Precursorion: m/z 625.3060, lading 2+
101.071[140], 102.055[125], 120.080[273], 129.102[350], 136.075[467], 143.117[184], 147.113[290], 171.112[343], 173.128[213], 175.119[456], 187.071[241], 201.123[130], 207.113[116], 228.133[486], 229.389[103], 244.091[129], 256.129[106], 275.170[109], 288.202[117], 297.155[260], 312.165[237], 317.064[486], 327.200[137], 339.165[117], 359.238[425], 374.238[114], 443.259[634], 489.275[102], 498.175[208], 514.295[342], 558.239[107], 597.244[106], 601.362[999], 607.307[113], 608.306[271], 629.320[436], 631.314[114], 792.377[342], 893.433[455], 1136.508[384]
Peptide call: LGGETYDAPAQK, 99%
Chemical formula: C54H84N14O20
Precursor error: -0.9 ppm
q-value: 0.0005
Protein match: FAD-dependent protein C-terminal domain-containing protein (VC_0806, Q9KTT2)
Position in protein: 400-411
Peak assignments: {"443.259": "y(4)", "228.133": "b(3)", "136.075": "Imm-Y", "893.433": "y(8)", "629.320": "y(6)", "1136.508": "y(11)", "129.102": "y(1)-H2O", "171.112": "b(2)", "514.295": "y(5)", "792.377": "y(7)", "147.113": "y(1)", "297.155": "internal-PAQ", "187.071": "internal-GE", "143.117": "a(2)", "101.071": "Imm-Q", "244.091": "internal-GGE", "102.055": "Imm-E", "339.165": "b(4)-H2O", "275.170": "y(2)"}

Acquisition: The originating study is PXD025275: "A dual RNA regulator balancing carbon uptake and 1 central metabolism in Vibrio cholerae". The sample was prepared from Vibrio cholerae O1 biovar El Tor str. N16961. Recorded for this sample: material: cell lysate immunoprecipitate; genotype: wild type with SPA-tagged vcdP over-expression plasmid; treatment: anti-FLAG pull-down; medium: LB; time: mid-log phase. Protein cleavage by trypsin. Setup: Q Exactive Plus, HCD.